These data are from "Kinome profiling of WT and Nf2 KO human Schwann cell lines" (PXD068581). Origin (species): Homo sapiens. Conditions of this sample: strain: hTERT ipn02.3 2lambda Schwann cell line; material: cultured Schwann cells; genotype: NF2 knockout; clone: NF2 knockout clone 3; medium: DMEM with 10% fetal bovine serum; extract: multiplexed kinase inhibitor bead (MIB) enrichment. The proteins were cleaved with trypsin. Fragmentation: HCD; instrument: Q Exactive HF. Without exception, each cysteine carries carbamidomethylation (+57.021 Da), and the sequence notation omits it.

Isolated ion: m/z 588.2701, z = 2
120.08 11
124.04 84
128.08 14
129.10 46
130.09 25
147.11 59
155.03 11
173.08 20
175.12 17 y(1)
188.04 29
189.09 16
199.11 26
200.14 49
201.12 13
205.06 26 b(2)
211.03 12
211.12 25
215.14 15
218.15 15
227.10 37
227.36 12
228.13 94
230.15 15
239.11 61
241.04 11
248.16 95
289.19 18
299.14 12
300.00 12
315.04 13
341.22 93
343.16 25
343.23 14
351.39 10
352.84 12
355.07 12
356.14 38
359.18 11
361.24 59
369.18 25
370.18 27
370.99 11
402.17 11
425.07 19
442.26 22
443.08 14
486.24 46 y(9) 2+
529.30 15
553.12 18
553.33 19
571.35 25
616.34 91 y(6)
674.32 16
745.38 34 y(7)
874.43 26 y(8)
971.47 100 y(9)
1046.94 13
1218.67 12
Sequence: GM(ox)PEEPATTAR
Certainty: 99%
Could also be: none
Modifications: oxidation on M2 | Formula: C47H78N14O19S | Calculated monoisotopic mass: 1174.5288 Da | Precursor error: -2.7 ppm | Matched intensity: 20% | Cleavages seen: 5 of 10 | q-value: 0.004 | Source protein: Serine/threonine-protein kinase PAK 4 (PAK4, O96013) | Measured neutral mass: 1174.526 Da